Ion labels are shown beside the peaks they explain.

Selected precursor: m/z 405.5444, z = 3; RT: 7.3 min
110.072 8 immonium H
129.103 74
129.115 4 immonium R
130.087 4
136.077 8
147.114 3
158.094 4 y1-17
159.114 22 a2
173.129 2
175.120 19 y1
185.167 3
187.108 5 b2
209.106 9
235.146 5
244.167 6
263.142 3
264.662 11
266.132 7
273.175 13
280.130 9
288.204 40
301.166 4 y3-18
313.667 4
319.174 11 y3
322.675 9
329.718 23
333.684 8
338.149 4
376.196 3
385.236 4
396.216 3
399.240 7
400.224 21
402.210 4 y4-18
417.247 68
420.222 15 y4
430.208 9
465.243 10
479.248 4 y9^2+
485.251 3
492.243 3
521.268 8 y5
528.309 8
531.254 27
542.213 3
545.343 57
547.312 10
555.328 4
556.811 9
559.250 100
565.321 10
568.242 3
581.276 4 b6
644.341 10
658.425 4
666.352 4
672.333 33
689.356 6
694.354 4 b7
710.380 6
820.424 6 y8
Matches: {"SVAHEGLTTGSR": "90%"}
Elemental formula: C49H83N17O19 | Monoisotopic mass: 1213.6051 Da | Precursor error: +5.1 ppm | Explained intensity: 15% | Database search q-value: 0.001 | Source protein: Lipocalin-like domain-containing protein (C3Y92_17265, A0A4P6HQ33) | Location: 37-48 | Precursor neutral mass: 1213.611 Da | Order not fixed by the main ion series: S1-V2, E5-G6, G10-S11
Probably mixed in: SGREEIKEIR, 3+, precursor 406.23. Ions: y2 288.204, y3 417.247, b4 430.208, y4 545.343, b5 559.250, y5 658.425, b6 672.333

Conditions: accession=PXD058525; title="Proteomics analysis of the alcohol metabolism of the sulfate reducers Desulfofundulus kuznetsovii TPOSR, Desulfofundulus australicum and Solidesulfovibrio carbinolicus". Experimental condition: material: cells; genotype: wild type; treatment: electron donor: ethanol; dose: 20 mM; medium: sulfate basal medium with cobalt and vitamin B12; time: mid-exponential phase. Proteins were proteolysed with trypsin. Which instrument and fragmentation? Orbitrap Exploris 480 and HCD.